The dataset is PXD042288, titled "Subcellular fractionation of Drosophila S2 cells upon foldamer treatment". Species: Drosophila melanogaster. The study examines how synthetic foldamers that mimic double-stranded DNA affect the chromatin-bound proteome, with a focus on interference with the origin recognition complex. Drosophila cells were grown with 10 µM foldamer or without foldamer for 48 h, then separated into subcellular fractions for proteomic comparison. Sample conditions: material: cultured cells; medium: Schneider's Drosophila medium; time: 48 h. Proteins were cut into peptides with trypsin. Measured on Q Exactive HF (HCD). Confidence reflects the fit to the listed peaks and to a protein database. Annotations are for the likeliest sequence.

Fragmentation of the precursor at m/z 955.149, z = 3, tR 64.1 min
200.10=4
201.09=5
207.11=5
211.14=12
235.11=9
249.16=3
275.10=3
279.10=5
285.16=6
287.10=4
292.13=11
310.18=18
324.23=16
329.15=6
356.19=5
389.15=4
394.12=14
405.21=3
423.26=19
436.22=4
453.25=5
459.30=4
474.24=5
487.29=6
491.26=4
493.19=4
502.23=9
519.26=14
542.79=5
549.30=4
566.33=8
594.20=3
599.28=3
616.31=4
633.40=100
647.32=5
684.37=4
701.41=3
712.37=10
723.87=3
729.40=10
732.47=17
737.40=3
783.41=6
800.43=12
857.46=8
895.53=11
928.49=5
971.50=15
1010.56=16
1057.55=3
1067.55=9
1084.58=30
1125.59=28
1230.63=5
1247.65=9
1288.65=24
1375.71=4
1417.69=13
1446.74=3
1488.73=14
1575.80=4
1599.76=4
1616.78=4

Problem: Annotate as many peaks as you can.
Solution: internal QA at 200.10, internal AE at 201.09, a2 at 207.11, internal PI at 211.14, b2 at 235.11, internal YD at 279.10, internal LGN at 285.16, internal YQ at 292.13, y2 at 310.18, internal PIL at 324.23, internal QAE at 329.15, internal ALGN at 356.19, internal YDD at 394.12, b4 at 405.21, y3 at 423.26, internal PIAGN at 453.25, internal PILY at 487.29, a5 at 491.26, internal DDYV at 493.19, b5-NH3 at 502.23, b5 at 519.26, internal PIAGNL at 566.33, b6-NH3 at 599.28, b6 at 616.31, y5 at 633.40, b7-NH3 at 712.37, b7 at 729.40, y6 at 732.47, b8-NH3 at 783.41, b8 at 800.43, b9 at 857.46, y7 at 895.53, b10 at 971.50, y8 at 1010.56, b11-NH3 at 1067.55, b11 at 1084.58, y9 at 1125.59, b12-NH3 at 1230.63, b12 at 1247.65, y10 at 1288.65, b13 at 1375.71, y11 at 1417.69, b14 at 1446.74, y12 at 1488.73, b15 at 1575.80, y13-NH3 at 1599.76, y13 at 1616.78

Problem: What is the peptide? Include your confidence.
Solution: YALGNPIAGNLYQAEYDDYVPILYK - near certain, 98%

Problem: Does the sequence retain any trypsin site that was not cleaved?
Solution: There are none.

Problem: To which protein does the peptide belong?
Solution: GH25425p (Dmel\CG6180, Q9VK60), residues 229 to 253.

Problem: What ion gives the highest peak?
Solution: The identity of the m/z 633.40 peak is y5: the last 5 residues (PILYK), charge 1+.